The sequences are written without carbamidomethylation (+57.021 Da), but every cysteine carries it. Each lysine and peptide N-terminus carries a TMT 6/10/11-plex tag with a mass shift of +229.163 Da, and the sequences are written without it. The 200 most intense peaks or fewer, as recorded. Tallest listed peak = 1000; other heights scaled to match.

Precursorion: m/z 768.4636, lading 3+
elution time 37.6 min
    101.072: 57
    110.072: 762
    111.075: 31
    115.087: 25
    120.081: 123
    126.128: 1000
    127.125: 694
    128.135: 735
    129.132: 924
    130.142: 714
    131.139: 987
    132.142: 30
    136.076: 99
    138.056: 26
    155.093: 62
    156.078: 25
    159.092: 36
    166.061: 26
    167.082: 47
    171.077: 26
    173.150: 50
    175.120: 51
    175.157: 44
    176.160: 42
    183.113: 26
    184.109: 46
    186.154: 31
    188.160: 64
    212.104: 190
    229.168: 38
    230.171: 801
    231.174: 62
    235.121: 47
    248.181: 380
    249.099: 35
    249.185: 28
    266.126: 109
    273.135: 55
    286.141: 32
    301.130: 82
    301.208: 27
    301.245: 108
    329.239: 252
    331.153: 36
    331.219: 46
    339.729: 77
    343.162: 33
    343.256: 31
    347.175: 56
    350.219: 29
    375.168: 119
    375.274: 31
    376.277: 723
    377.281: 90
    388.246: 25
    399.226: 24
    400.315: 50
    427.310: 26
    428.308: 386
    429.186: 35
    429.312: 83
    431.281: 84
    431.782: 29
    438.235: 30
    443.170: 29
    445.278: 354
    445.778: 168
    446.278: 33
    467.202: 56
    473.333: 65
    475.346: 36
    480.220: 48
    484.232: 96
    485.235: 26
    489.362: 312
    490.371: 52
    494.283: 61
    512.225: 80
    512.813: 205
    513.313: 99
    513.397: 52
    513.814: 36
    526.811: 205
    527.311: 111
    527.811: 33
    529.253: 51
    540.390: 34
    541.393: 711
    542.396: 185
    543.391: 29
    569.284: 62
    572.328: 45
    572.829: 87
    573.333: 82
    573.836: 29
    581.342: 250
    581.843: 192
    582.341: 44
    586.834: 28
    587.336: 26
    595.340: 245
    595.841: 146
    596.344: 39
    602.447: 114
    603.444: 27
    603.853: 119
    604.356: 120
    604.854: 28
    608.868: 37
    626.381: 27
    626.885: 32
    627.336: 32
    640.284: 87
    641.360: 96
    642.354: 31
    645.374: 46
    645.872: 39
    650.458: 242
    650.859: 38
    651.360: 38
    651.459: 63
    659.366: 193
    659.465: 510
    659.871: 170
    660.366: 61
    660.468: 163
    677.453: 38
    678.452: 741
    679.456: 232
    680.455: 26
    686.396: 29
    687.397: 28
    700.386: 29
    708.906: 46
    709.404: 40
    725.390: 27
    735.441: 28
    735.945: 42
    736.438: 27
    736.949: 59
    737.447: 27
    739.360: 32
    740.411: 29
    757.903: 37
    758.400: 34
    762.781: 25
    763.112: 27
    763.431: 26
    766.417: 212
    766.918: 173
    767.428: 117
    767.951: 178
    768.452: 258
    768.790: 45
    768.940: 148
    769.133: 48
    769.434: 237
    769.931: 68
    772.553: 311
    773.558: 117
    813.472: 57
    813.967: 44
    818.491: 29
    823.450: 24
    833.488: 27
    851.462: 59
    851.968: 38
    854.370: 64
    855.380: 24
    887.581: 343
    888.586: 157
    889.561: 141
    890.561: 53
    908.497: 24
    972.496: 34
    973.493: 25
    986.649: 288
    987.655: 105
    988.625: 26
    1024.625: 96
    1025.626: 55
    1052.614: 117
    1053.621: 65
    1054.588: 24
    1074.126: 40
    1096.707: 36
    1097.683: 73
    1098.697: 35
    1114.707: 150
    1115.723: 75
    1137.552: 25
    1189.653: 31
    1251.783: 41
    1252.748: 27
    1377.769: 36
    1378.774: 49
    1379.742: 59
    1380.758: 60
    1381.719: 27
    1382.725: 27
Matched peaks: 376.277 = y1 +K, 489.362 = y2 +I, 602.447 = y3 +L, 659.465 = y4 +G, 772.553 = y5 +I, 887.581 = y6 +D, 986.649 = y7 +V, 1114.707 = y8 +Q, 626.381 = y9(2+) +H, 813.472 = y12(2+) +PNY, 329.239 = b1 +V, 428.308 = b2 +V, 541.393 = b3 +L, 678.452 = b4 +H, 339.729 = b4(2+), 445.278 = b6(2+) +PN, 1052.614 = b7 +Y, 526.811 = b7(2+), 595.340 = b8(2+) +H, 659.366 = b9(2+) +Q, 708.906 = b10(2+) +V, 766.417 = b11(2+) +D, 1096.707 = y8-18, 1097.683 = y8-17, 650.859 = b9-17(2+), 700.386 = b10-17(2+), 757.903 = b11-17(2+), 301.245 = a1, 400.315 = a2, 513.397 = a3, 650.458 = a4, 1024.625 = a7, 762.781 = prec-17(3+), 184.109 = int. PN-28, 212.104 = int. PN, 235.121 = int. HP, 266.126 = int. HQ, 273.135 = int. YH-28, 286.141 = int. DIG, 301.130 = int. YH, 343.162 = int. QVD, 350.219 = int. VLH, 375.168 = int. PNY, 399.226 = int. DIGL, 480.220 = int. HQVD, 512.225 = int. HPNY, 640.284 = int. PNYHQ, 739.360 = int. PNYHQV, 101.072 = imm Q, 110.072 = imm H, 136.076 = imm Y, 230.171 = tag ion, 126.128 = reporter ion, 127.125 = reporter ion, 128.135 = reporter ion, 129.132 = reporter ion, 130.142 = reporter ion, 131.139 = reporter ion, 111.075 = imm H isotope, 132.142 = reporter ion isotope, 231.174 = tag ion isotope, 377.281 = y1 isotope, 429.312 = b2 isotope, 445.778 = b6(2+) isotope, 446.278 = b6(2+) 2nd isotope, 527.311 = b7(2+) isotope, 527.811 = b7(2+) 2nd isotope, 542.396 = b3 isotope, 595.841 = b8(2+) isotope, 596.344 = b8(2+) 2nd isotope, 626.885 = y9(2+) isotope, 651.360 = b9-17(2+) isotope, 651.459 = a4 isotope, 659.871 = b9(2+) isotope, 660.468 = y4 isotope, 679.456 = b4 isotope, 680.455 = b4 2nd isotope, 709.404 = b10(2+) isotope, 758.400 = b11-17(2+) isotope, 763.112 = prec-17(3+) isotope, 766.918 = b11(2+) isotope, 773.558 = y5 isotope, 813.967 = y12(2+) isotope, 888.586 = y6 isotope, 987.655 = y7 isotope, 1025.626 = a7 isotope, 1053.621 = b7 isotope
ID: VVLHPNYHQVDIGLIK
Posterior probability: 99%
Calculated monoisotopic mass: 2302.3567 Da | Precursor mass error: +5.3 ppm | Cleavages seen: 14 of 15 | Protein: Haptoglobin-related protein (HPR, P00739) | Residues: 178-193 | Protein's organism: Homo sapiens | Order taken from the database: P5-N6

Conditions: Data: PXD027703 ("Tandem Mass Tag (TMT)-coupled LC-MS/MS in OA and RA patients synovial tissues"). The sample was taken from Homo sapiens. Sample conditions: run type: fraction series; material: synovial tissue; mixed groups: rheumatoid arthritis pools and osteoarthritis pools; extract: high pH reversed-phase peptide fraction. Cleaved with trypsin. Tandem mass spectra were obtained on Q Exactive by means of HCD fragmentation.